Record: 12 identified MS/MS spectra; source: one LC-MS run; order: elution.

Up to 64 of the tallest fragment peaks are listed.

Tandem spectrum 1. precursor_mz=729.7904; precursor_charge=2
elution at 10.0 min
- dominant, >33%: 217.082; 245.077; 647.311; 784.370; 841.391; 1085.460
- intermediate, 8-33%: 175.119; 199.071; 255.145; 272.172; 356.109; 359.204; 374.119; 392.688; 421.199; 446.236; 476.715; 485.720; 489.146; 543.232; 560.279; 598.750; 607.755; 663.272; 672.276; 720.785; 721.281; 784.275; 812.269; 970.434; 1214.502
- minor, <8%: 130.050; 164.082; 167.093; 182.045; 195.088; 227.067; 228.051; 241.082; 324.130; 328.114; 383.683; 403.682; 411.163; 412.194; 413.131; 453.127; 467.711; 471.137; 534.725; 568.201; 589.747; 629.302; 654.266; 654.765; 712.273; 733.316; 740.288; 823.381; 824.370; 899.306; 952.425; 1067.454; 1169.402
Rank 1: N(deam)EEDEGHSNSSPR
Probability correct: 0.99
Modified residues: deamidation on N1 | Bond coverage: 12 of 12 | From protein: Heterogeneous nuclear ribonucleoprotein D0 (HNRNPD, Q14103) | Location: 73-85 | Observed mass: 1457.566 Da
Matched peaks: 647.311 is y6 | 841.391 is y8 | 245.077 is b2 | 784.370 is y7 | 217.082 is a2 | 1085.460 is y10 | 970.434 is y9 | 560.279 is y5 | 272.172 is y2 | 446.236 is y4 | 392.688 is y7²⁺ | 607.755 is y11²⁺ | 255.145 is y2-NH3 | 721.281 is precursor-NH3²⁺ | 543.232 is y10²⁺ | 672.276 is y12²⁺ | 1214.502 is y11 | 720.785 is precursor-H2O²⁺ | 485.720 is y9²⁺ | 476.715 is y9-H2O²⁺ | 374.119 is b3 | 598.750 is y11-H2O²⁺ | 359.204 is y3 | 663.272 is y12-H2O²⁺ | 489.146 is b4 | 421.199 is y8²⁺ | 784.275 is a7 | 175.119 is y1 | 356.109 is b3-H2O | 812.269 is b7 | 227.067 is b2-H2O | 952.425 is y9-H2O | 471.137 is b4-H2O | 412.194 is y8-H2O²⁺ | 824.370 is y8-NH3 | 383.683 is y7-H2O²⁺ | 823.381 is y8-H2O | 411.163 is int(EGHS) | 228.051 is b2-NH3 | 324.130 is int(EGH) | 195.088 is int(GH) | 1067.454 is y10-H2O | 1169.402 is b11-H2O | 629.302 is y6-H2O | 167.093 is int(GH-CO) | 899.306 is b8 | 534.725 is y10-NH3²⁺

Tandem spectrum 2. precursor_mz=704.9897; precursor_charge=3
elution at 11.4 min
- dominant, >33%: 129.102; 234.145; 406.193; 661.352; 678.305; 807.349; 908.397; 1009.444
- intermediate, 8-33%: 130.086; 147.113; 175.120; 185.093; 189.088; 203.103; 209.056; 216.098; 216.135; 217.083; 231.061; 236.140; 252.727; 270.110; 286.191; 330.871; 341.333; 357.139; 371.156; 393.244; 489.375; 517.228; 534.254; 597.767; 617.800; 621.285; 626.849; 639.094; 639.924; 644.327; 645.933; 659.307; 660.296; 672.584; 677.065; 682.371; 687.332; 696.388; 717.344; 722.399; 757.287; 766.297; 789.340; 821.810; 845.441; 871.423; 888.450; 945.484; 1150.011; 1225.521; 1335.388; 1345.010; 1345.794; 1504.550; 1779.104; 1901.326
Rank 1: (carb)-KKEESTAASETTEGSQGDSK
Probability correct: 0.99
Modified residues: carbamylation on the N-terminus | Bond coverage: 10 of 19 | From protein: CREB-binding protein (CREBBP, Q92793) | Location: 1564-1583 | Observed mass: 2111.947 Da
Matched peaks: 678.305 is y7 | 807.349 is y8 | 908.397 is y9 | 129.102 is y1-H2O | 1009.444 is y10 | 234.145 is y2 | 406.193 is y4 | 621.285 is y6 | 147.113 is y1 | 789.340 is y8-H2O | 203.103 is int(TT) | 534.254 is y5 | 185.093 is int(TT-H2O) | 217.083 is int(ES) | 660.296 is y7-H2O | 1225.521 is y12 | 517.228 is y5-NH3 | 189.088 is int(ST) | 216.098 is int(SQ) | 871.423 is b8-NH3 | 130.086 is y1-NH3 | 888.450 is b8 | 216.135 is y2-H2O

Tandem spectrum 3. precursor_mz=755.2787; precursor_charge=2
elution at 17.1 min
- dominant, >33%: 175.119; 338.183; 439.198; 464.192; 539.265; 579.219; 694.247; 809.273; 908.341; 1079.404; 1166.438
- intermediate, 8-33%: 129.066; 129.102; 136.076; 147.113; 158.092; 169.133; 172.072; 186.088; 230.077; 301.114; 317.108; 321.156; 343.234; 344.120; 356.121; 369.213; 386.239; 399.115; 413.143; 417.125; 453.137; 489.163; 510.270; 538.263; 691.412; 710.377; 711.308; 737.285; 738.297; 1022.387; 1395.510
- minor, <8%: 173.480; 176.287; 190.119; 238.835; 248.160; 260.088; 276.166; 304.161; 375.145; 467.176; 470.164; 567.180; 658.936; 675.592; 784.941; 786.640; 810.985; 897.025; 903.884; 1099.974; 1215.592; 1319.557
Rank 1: (carb)-AGGDSGNVDDDC(cam)ER
Probability correct: 0.99
Modified residues: carbamylation on the N-terminus and carbamidomethylation on C12 | Bond coverage: 12 of 13 | From protein: Ubiquitin carboxyl-terminal hydrolase 47 (USP47, Q96K76) | Location: 845-858 | Observed mass: 1508.543 Da
Matched peaks: 809.273 is y6 | 175.119 is y1 | 908.341 is y7 | 694.247 is y5 | 579.219 is y4 | 1079.404 is y9 | 1166.438 is y10 | 464.192 is y3 | 1022.387 is y8 | 158.092 is y1-NH3 | 1395.510 is y13 | 317.108 is int(GGDS) | 172.072 is b2 | 230.077 is int(GGD) | 344.120 is b4 | 413.143 is b5-H2O | 304.161 is y2 | 260.088 is int(GDS) | 470.164 is b6-H2O

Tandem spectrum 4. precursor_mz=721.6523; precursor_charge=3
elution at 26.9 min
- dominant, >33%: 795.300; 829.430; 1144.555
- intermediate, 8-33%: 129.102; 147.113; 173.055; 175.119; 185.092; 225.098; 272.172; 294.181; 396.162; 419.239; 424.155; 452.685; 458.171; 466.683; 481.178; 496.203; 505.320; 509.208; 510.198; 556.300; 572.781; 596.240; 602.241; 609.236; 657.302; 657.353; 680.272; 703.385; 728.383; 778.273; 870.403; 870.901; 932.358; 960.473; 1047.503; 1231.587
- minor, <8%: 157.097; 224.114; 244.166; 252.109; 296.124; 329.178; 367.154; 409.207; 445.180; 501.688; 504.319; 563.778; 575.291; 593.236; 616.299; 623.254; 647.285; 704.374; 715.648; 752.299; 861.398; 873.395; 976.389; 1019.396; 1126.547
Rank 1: (carb)-ENHGQADHSPSMTATHFPR
Probability correct: 0.99
Modified residues: carbamylation on the N-terminus | Bond coverage: 17 of 18 | Observed mass: 2161.935 Da
Matched peaks: 1144.555 is y10 | 795.300 is b7 | 829.430 is y7 | 1047.503 is y9 | 728.383 is y6 | 960.473 is y8 | 272.172 is y2 | 466.683 is b8²⁺ | 572.781 is y10²⁺ | 419.239 is y3 | 1231.587 is y11 | 556.300 is y4 | 396.162 is a3 | 175.119 is y1 | 870.901 is y16²⁺ 13C | 510.198 is b9²⁺ | 185.092 is int(SP) | 778.273 is b7-NH3 | 609.236 is b5 | 173.055 is b1 | 424.155 is b3 | 870.403 is y16²⁺ | 680.272 is b6 | 481.178 is b4 | 932.358 is b8 | 458.171 is b8-NH3²⁺ | 225.098 is int(HS) | 602.241 is b11²⁺ | 616.299 is y11²⁺ | 501.688 is b9-NH3²⁺ | 157.097 is int(SP-CO) | 252.109 is int(NH) | 224.114 is int(NH-CO) | 1126.547 is y10-H2O | 593.236 is b11-H2O²⁺ | 563.778 is y10-H2O²⁺ | 861.398 is y16-H2O²⁺ | 715.648 is precursor-H2O³⁺ | 329.178 is y5²⁺ | 1019.396 is b9

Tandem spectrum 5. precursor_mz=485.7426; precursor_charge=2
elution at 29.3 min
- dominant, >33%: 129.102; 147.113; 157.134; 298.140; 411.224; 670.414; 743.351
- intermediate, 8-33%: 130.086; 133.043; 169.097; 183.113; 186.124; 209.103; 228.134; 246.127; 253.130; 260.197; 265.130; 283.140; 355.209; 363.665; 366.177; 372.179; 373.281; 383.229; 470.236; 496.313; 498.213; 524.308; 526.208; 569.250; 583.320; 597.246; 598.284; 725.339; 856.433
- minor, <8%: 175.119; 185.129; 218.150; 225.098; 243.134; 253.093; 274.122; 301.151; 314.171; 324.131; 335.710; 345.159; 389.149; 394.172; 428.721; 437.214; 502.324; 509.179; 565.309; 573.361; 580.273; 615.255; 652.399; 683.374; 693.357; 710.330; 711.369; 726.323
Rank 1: (carb)-AIC(cam)LDHAK
Probability correct: 0.99
Modified residues: carbamylation on the N-terminus and carbamidomethylation on C3 | Bond coverage: 7 of 7 | From protein: Ubiquitin carboxyl-terminal hydrolase 9X (USP9X, Q93008) | Location: 1059-1066 | Observed mass: 969.471 Da
Matched peaks: 129.102 is y1-H2O | 743.351 is y6 | 147.113 is y1 | 355.209 is y3 | 583.320 is y5 | 470.236 is y4 | 130.086 is y1-NH3 | 133.043 is immonium C(cam) | 526.208 is int(C(cam)LDH) | 372.179 is y6²⁺ | 366.177 is int(LDH) | 856.433 is y7 | 228.134 is b2 | 725.339 is y6-H2O | 363.665 is y6-NH3²⁺ | 218.150 is y2 | 437.214 is int(LDHA) | 389.149 is int(C(cam)LD) | 324.131 is int(DHA) | 726.323 is y6-NH3 | 428.721 is y7²⁺ | 565.309 is y5-H2O

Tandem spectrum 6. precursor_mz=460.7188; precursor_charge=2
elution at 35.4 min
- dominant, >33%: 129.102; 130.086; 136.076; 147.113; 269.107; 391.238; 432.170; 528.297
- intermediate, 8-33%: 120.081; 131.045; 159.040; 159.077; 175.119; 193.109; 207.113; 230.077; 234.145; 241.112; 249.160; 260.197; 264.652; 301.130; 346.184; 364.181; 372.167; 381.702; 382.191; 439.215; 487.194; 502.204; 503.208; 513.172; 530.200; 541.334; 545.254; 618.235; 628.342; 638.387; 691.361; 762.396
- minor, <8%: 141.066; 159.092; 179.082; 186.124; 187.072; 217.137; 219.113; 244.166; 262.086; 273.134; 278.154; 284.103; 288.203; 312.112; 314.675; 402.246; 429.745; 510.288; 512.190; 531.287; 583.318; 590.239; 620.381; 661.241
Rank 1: (carb)-DAYHMLK
Probability correct: 0.99
Modified residues: carbamylation on the N-terminus | Bond coverage: 6 of 6 | From protein: ADP-ribosylation factor-binding protein GGA3 (GGA3, Q9NZ52) | Location: 133-139 | Observed mass: 919.423 Da
Matched peaks: 136.076 is immonium Y | 129.102 is y1-H2O | 147.113 is y1 | 130.086 is y1-NH3 | 528.297 is y4 | 269.107 is int(HM) | 432.170 is int(YHM) | 391.238 is y3 | 372.167 is int(AYH) | 691.361 is y5 | 301.130 is int(YH) | 159.040 is b1 | 530.200 is b4 | 260.197 is y2 | 131.045 is a1 | 346.184 is y5²⁺ | 503.208 is int(AYHM) | 264.652 is y4²⁺ | 382.191 is int(HML) | 230.077 is b2 | 381.702 is y6²⁺ | 762.396 is y6 | 545.254 is int(YHML) | 502.204 is a4 | 241.112 is int(HM-CO) | 661.241 is b5 | 512.190 is b4-H2O | 510.288 is y4-H2O | 273.134 is int(YH-CO)

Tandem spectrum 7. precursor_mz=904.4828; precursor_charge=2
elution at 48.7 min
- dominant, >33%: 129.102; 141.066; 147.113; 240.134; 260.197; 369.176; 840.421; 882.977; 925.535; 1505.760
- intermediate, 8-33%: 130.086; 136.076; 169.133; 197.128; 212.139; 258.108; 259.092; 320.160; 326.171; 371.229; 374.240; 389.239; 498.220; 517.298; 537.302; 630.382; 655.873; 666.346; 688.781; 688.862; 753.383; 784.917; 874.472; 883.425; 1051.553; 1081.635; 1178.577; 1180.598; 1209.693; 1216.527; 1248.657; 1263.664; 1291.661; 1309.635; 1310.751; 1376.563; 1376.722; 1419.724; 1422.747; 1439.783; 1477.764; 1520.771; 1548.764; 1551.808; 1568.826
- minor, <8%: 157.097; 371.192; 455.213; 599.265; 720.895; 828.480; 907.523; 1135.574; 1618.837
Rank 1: (carb)-PVEETQRPPTLQEIK
Probability correct: 0.99
Modified residues: carbamylation on the N-terminus | Bond coverage: 13 of 14 | From protein: Ras association domain-containing protein 5 (RASSF5, Q8WWW0) | Location: 198-212 | Observed mass: 1806.951 Da
Matched peaks: 141.066 is b1 | 260.197 is y2 | 925.535 is y8 | 240.134 is b2 | 147.113 is y1 | 369.176 is b3 | 129.102 is y1-H2O | 1548.764 is b13 | 883.425 is b7 | 1568.826 is y13 | 212.139 is a2 | 1439.783 is y12 | 666.346 is int(PPTLQE) | 130.086 is y1-NH3 | 1310.751 is y11 | 371.229 is y3-H2O | 1291.661 is b11 | 1081.635 is y9 | 1419.724 is b12 | 517.298 is y4 | 498.220 is b4 | 389.239 is y3 | 1551.808 is y13-NH3 | 258.108 is int(QE) | 259.092 is int(EE) | 784.917 is y13²⁺ | 1209.693 is y10 | 1263.664 is a11 | 630.382 is y5 | 1520.771 is a13 | 655.873 is y11²⁺ | 537.302 is int(PPTLQ) | 1422.747 is y12-NH3 | 1178.577 is b10 | 371.192 is int(LQE) | 599.265 is b5 | 907.523 is y8-H2O | 828.480 is y7

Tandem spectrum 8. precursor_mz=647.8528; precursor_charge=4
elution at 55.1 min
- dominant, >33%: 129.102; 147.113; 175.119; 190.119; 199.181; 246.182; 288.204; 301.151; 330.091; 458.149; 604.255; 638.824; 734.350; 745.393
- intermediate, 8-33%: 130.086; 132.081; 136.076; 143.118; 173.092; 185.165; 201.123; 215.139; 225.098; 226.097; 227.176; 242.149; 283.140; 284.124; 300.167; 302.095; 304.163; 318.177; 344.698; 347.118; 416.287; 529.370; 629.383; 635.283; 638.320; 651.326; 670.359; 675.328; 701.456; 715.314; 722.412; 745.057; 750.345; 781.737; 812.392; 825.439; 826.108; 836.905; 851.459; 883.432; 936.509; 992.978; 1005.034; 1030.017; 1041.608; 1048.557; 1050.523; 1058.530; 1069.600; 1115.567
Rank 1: ILQHSHGIEEERQDLTTALGLVK at M+1
Probability correct: 0.90
Modified residues: none | Bond coverage: 14 of 22 | From protein: Rho guanine nucleotide exchange factor 2 (ARHGEF2, Q92974) | Location: 401-423 | Observed mass: 2587.382 Da (M+1 peak)
Matched peaks: 147.113 is y1 | 199.181 is a2 | 129.102 is y1-H2O | 246.182 is y2 | 745.393 is y20³⁺ 13C | 936.509 is y17²⁺ | 851.459 is y15²⁺ | 416.287 is y4 | 130.086 is y1-NH3 | 1048.557 is y19²⁺ | 1005.034 is y18²⁺ | 227.176 is b2 | 701.456 is y7 | 825.439 is y22³⁺ | 1030.017 is b18²⁺ | 529.370 is y5 | 836.905 is b14²⁺ | 242.149 is int(ALG) | 722.412 is y13²⁺ | 745.057 is y20³⁺ | 670.359 is y18³⁺

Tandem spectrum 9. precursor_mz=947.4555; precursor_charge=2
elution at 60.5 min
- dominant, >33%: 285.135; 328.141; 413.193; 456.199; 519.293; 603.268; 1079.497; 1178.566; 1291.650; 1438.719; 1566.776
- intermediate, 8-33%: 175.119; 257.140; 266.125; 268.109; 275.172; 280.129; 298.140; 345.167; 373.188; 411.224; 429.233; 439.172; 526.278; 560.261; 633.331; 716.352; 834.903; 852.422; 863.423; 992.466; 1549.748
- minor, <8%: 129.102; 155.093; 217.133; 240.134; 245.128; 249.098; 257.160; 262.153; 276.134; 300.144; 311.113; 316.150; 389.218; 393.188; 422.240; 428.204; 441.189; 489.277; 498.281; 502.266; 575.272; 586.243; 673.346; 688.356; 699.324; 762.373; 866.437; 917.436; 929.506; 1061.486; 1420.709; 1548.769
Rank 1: (carb)-FHQFLVSETESGNISR
Probability correct: 0.99
Modified residues: carbamylation on the N-terminus | Bond coverage: 13 of 15 | From protein: RNA cytosine C(5)-methyltransferase NSUN2 (NSUN2, Q08J23) | Location: 145-160 | Observed mass: 1892.896 Da
Matched peaks: 1438.719 is y13 | 1079.497 is y10 | 1178.566 is y11 | 1566.776 is y14 | 1291.650 is y12 | 328.141 is b2 | 456.199 is b3 | 413.193 is int(HQF) | 603.268 is b4 | 266.125 is int(HQ) | 863.423 is y8 | 633.331 is y6 | 992.466 is y9 | 1549.748 is y14-NH3 | 716.352 is b5 | 852.422 is y15²⁺ | 298.140 is int(VSE-H2O) | 175.119 is y1 | 439.172 is b3-NH3 | 429.233 is int(LVSE) | 526.278 is int(HQFL) | 762.373 is y7 | 316.150 is int(VSE) | 300.144 is a2 | 1420.709 is y13-H2O | 276.134 is int(QF) | 699.324 is b5-NH3 | 575.272 is a4 | 1548.769 is y14-H2O | 389.218 is int(QFL) | 1061.486 is y10-H2O | 586.243 is b4-NH3 | 428.204 is a3 | 688.356 is a5 | 262.153 is y2 | 489.277 is y4

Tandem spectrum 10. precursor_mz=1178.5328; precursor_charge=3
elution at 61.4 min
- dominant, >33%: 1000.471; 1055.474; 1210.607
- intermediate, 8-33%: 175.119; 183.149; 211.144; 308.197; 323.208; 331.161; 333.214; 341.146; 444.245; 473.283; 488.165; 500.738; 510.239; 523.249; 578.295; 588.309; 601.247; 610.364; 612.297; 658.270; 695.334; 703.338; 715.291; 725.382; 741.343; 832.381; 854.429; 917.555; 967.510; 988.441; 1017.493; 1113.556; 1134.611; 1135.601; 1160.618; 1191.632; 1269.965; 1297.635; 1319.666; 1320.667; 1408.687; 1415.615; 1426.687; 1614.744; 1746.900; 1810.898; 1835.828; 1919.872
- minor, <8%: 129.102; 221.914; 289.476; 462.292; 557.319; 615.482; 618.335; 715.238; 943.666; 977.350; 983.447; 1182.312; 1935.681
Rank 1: IPQDSIAEIYNQC(cam)EEQGMESPLPAEDDNAIR at M+1
Probability correct: 0.90
Modified residues: carbamidomethylation on C13 | Bond coverage: 15 of 30 | From protein: Nuclear pore complex protein Nup107 (NUP107, P57740) | Location: 715-745 | Observed mass: 3532.577 Da (M+1 peak)
Matched peaks: 1000.471 is y9 | 1210.607 is y11 | 1297.635 is y12 | 473.283 is y4 | 500.738 is y9²⁺ | 854.429 is b8 | 175.119 is y1 | 341.146 is int(PQD) | 308.197 is int(PLP) | 1426.687 is y13 | 967.510 is b9 | 1113.556 is y10 | 612.297 is int(PQDSIA) | 523.249 is b5-H2O | 588.309 is y5 | 832.381 is y7 | 703.338 is y6 | 211.144 is b2 | 1614.744 is y15 | 725.382 is b7 | 183.149 is a2 | 983.447 is y9-NH3

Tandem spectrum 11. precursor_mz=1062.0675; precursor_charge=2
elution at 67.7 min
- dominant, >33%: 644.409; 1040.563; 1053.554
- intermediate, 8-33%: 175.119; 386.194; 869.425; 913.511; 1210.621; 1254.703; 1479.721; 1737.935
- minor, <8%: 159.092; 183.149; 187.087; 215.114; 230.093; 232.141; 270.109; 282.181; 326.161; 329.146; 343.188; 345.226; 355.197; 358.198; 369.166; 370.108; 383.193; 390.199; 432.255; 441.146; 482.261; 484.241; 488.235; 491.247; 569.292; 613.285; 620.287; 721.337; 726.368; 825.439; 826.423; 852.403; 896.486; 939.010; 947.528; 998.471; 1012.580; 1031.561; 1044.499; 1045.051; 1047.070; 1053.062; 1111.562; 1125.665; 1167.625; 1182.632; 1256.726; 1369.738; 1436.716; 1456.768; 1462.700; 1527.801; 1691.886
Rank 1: (carb)-WRPIASDEIVPGDIVSIGR
Probability correct: 0.99
Modified residues: carbamylation on the N-terminus | Bond coverage: 14 of 18 | From protein: Endoplasmic reticulum transmembrane helix translocase (ATP13A1, Q9HD20) | Location: 309-327 | Observed mass: 2122.120 Da
Matched peaks: 1053.554 is precursor-NH3²⁺ | 644.409 is y6 | 1737.935 is y17 | 386.194 is b2 | 913.511 is y9 | 869.425 is b7 | 1254.703 is y12 | 1210.621 is b10 | 1479.721 is b13 | 175.119 is y1 | 1053.062 is precursor-H2O²⁺ | 1125.665 is y11 | 1012.580 is y10 | 1456.768 is y14 | 383.193 is int(PGDI) | 1527.801 is y15 | 896.486 is y9-NH3 | 939.010 is y18-NH3²⁺ | 432.255 is y4 | 358.198 is a2 | 998.471 is b8 | 1462.700 is b13-NH3 | 232.141 is y2 | 852.403 is b7-NH3 | 369.166 is b2-NH3 | 282.181 is int(PIA) | 1369.738 is y13 | 1111.562 is b9 | 947.528 is y18²⁺ | 270.109 is int(PGD) | 215.114 is y2-NH3 | 1182.632 is a10 | 484.241 is int(PIASD) | 159.092 is immonium W | 613.285 is int(PIASDE) | 482.261 is int(PGDIV) | 230.093 is b1 | 569.292 is int(PGDIVS) | 345.226 is y3 | 1691.886 is b15

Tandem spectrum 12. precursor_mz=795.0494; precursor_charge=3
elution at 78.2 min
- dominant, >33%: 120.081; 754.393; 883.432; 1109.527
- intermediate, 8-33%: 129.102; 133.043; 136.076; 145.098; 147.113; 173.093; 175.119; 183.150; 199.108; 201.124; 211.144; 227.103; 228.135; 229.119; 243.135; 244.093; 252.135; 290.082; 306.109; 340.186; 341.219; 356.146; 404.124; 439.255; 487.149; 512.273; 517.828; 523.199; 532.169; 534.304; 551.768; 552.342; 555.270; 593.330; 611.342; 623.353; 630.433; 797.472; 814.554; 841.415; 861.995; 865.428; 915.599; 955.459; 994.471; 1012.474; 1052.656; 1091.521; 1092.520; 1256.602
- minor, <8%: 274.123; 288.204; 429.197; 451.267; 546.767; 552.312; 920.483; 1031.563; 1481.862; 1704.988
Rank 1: ATPIEVLC(cam)ENFPEEMATYLR
Probability correct: 0.99
Modified residues: carbamidomethylation on C8 | Bond coverage: 13 of 19 | From protein: Casein kinase I isoform gamma-2 (CSNK1G2, P78368) | Location: 273-292 | Observed mass: 2382.126 Da
Matched peaks: 1109.527 is y9 | 120.081 is immonium F | 754.393 is y6 | 883.432 is y7 | 340.186 is int(PIE) | 175.119 is y1 | 439.255 is int(PIEV) | 623.353 is y5 | 1012.474 is y8 | 227.103 is int(PE) | 404.124 is int(C(cam)EN) | 136.076 is immonium Y | 201.124 is int(EV-CO) | 356.146 is int(PEE) | 183.150 is int(PI-CO) | 229.119 is int(EV) | 199.108 is int(TP) | 211.144 is int(PI) | 244.093 is int(EN) | 512.273 is b5 | 1092.520 is y9-H2O 13C | 243.135 is int(IE) | 552.342 is int(PIEVL) | 994.471 is y8-H2O | 555.270 is y9²⁺ | 865.428 is y7-H2O | 1256.602 is y10 | 1091.521 is y9-H2O | 290.082 is int(C(cam)E) | 173.093 is b2 | 611.342 is b6 | 145.098 is a2 | 534.304 is y4-H2O | 252.135 is b3-H2O | 133.043 is immonium C(cam) | 593.330 is b6-H2O | 451.267 is y3 | 288.204 is y2 | 552.312 is y4 | 274.123 is int(LC(cam))

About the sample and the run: The sample material stems from Homo sapiens. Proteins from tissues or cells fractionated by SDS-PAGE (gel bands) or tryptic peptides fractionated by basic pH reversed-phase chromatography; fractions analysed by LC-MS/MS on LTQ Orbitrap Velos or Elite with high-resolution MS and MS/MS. The sample: clinical group: histologically normal; time: adult; material: CD4+ T cells; extract: basic reversed-phase peptide fractionation; method: basic reversed-phase fractionation, LTQ Orbitrap Elite; fraction: 17. Peptides were generated by digestion with trypsin. The data were collected using HCD fragmentation.